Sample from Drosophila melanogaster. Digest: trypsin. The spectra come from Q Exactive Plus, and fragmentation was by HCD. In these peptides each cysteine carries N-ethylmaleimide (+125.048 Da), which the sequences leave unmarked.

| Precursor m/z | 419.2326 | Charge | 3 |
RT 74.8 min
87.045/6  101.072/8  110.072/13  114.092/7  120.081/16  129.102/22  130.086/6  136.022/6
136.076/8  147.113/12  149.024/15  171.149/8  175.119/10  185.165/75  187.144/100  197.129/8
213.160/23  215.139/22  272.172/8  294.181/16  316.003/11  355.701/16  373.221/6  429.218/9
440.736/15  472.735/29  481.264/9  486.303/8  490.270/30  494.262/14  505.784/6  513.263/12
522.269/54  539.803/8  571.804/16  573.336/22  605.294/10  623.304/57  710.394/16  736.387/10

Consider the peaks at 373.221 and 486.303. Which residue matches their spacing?
Measured gap 113.082 versus residue mass 113.084: a match to leucine or isoleucine (L/I).

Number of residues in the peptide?
Residues: 11.

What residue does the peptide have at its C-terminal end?
Arginine, symbol R.

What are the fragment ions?
175.119 = y1, 272.172 = y2, 373.221 = y3, 486.303 = y4, 573.336 = y5, 710.394 = y6, 355.701 = y6(2+), 429.218 = y7(2+), 472.735 = y8(2+), 522.269 = y9(2+), 571.804 = y10(2+), 213.160 = b2, 440.736 = y8-CH4SO(2+), 490.270 = y9-CH4SO(2+), 513.263 = y9-H2O(2+), 539.803 = y10-CH4SO(2+), 185.165 = a2, 187.144 = LT-CO internal, 197.129 = LT-H2O internal, 215.139 = LT internal, 110.072 = immonium H

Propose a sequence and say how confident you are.
LVVSM(+15.99)HSLTPR, confident, 99%

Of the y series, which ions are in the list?
y1, y2, y3, y4, y5, y6, y7, y8, y9 and y10.